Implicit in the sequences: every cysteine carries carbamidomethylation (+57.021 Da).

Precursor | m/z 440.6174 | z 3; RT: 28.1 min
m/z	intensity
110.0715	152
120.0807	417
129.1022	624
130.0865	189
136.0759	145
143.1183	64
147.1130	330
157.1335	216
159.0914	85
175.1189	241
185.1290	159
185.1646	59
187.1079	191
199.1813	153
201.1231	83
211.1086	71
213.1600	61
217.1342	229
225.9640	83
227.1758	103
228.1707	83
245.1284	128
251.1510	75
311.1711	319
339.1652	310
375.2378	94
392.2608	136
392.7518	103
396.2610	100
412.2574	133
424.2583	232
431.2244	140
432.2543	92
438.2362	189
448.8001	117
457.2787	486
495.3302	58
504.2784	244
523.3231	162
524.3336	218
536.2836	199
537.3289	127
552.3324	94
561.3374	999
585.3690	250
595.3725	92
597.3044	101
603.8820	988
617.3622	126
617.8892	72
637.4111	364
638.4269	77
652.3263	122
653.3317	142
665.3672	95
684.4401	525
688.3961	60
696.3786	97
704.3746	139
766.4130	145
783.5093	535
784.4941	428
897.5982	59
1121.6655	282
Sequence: ILS[Dehydrated]GAIVVKPNVK - good, 85%
Mods: dehydration on S3
Molecular formula: C62H110N16O15
Error: -2.5 ppm
Matched intensity: 40%
Cleavages seen: 8 of 12
Peak assignments: y1-H2O (129.1022), y1-NH3 (130.0865), y1 (147.1130), a2 (199.1813), b2 (227.1758), y2-H2O (228.1707), int. PNV (311.1711), y7^2 (392.2608), a5 (396.2610), b5 (424.2583), y8^2 (448.8001), y4 (457.2787), y5 (585.3690), y12-NH3^2 (595.3725), y12^2 (603.8820), y6 (684.4401), y7 (783.5093)

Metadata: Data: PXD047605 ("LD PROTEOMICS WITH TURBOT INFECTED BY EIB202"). Origin (species): Scophthalmus maximus. Peptides were generated by digestion with trypsin. Run on Q Exactive HF, fragmented with HCD.